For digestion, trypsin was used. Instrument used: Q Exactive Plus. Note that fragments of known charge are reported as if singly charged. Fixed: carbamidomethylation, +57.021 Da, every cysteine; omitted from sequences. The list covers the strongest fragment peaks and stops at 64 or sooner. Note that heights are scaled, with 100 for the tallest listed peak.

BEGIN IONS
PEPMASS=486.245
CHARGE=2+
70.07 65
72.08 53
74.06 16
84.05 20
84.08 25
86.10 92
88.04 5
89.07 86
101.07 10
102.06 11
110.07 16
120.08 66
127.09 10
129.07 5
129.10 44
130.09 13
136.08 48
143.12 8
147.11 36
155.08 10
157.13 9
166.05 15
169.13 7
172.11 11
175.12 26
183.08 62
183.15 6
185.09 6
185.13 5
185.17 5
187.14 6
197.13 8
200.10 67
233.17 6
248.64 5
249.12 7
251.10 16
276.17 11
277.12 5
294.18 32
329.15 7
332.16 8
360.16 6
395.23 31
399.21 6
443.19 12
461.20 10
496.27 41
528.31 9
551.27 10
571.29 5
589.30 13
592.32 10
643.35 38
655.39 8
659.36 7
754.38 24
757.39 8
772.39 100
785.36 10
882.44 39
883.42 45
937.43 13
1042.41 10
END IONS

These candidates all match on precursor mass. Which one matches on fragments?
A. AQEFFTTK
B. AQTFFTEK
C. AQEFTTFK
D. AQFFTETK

C, i.e. AQEFTTFK. In terms of matched b and y ions, the counts are 6 for A, 3 for B, 8 for C and 3 for D.

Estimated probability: 0.99
Assigned peaks:
74.06 → imm. T
84.05 → imm. E-H2O
84.08 → imm. K-NH3
101.07 → imm. Q
102.06 → imm. E
120.08 → imm. F
129.10 → y1-H2O
130.09 → y1-NH3
147.11 → y1
172.11 → a2
183.08 → b2-NH3
200.10 → b2
276.17 → y2-H2O
277.12 → internal EF
294.18 → y2
329.15 → b3
395.23 → y3
496.27 → y4
643.35 → y5
754.38 → y6-H2O
772.39 → y6
882.44 → y7-H2O
883.42 → y7-NH3